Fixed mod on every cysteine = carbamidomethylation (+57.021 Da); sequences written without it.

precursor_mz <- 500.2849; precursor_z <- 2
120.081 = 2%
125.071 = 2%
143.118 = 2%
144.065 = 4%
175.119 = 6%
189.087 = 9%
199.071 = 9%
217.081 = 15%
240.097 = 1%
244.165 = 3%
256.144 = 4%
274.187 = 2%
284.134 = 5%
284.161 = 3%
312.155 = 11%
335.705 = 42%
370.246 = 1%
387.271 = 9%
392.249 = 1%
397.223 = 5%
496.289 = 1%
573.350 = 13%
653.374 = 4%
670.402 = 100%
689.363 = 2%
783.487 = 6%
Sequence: DTIPWLVR [0.99]
Modified residues: none
Chemical formula: C47H74N12O12
Precursor mass error: +0.3 ppm
Explained intensity: 90%
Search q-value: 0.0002
Neutral mass: 998.555 Da
Residues the ladder does not order: D1-T2
Marked peaks: 175.119 y1 +R, 274.187 y2 +V, 387.271 y3 +L, 573.350 y4 +W, 670.402 y5 +P, 335.705 y5^2+, 783.487 y6 +I, 392.249 y6^2+, 217.081 b2 +DT, 370.246 y3-NH3, 653.374 y5-NH3, 199.071 b2-H2O, 312.155 b3-H2O, 189.087 a2, 397.223 IPW internal, 496.289 PWLV internal

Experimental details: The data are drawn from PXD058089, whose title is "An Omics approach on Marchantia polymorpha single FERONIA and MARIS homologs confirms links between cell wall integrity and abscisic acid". Sample organism: Marchantia polymorpha. Sample details: run type: fraction series; material: thallus with rhizoids; pooled conditions: Tak-1, Tak-2, Mpfer-1, Mpmri-1; extract: strong cation exchange fractionation; fraction: SCX fraction 7. The enzyme used for digestion was trypsin. Recorded with HCD fragmentation (instrument: Q Exactive Plus).